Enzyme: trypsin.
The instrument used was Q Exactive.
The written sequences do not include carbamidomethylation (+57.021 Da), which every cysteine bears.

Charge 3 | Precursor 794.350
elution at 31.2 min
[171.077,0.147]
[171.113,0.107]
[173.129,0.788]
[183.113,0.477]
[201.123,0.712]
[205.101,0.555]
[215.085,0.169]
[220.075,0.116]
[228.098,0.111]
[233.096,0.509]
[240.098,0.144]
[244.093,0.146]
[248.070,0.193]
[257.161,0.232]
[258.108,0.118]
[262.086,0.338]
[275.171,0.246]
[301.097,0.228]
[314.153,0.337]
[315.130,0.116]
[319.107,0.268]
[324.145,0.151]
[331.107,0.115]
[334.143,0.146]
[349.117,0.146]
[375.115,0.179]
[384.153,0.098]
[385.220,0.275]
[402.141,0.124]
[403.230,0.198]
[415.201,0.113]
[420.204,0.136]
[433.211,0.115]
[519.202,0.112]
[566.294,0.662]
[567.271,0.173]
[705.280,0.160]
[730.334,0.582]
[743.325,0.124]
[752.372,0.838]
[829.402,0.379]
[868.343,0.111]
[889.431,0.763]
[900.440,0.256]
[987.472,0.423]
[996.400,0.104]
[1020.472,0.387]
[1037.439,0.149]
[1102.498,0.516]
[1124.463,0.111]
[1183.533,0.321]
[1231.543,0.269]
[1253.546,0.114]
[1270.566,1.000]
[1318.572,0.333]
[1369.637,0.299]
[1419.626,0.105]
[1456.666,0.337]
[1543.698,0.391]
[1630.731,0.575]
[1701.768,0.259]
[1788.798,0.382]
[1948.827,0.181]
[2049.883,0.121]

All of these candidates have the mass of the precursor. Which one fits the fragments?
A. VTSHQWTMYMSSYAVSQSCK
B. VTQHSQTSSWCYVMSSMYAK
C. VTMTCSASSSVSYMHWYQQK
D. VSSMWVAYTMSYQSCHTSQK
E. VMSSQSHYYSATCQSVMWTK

C, VTMTCSASSSVSYMHWYQQK.

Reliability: secure
Marked peaks:
mz,ion
275.17,y2
403.23,y3
566.29,y4
752.37,y5
889.43,y6
1020.47,y7
1183.53,y8
1270.57,y9
1369.64,y10
1456.67,y11
1543.70,y12
1630.73,y13
1701.77,y14
1788.80,y15
1948.83,y16
2049.88,y17
201.12,b2
433.21,b4
257.16,y2-H2O
385.22,y3-H2O
1253.55,y9-NH3
183.11,b2-H2O
314.15,b3-H2O
415.20,b4-H2O
173.13,a2
205.10,int. TM-CO
215.09,int. TM-H2O
220.08,int. CS-CO
233.10,int. TM
248.07,int. CS
262.09,int. TC
301.10,int. CSA-H2O
319.11,int. CSA
324.15,int. HW
331.11,int. TCS-H2O
334.14,int. TMT
349.12,int. TCS
519.20,int. SYMH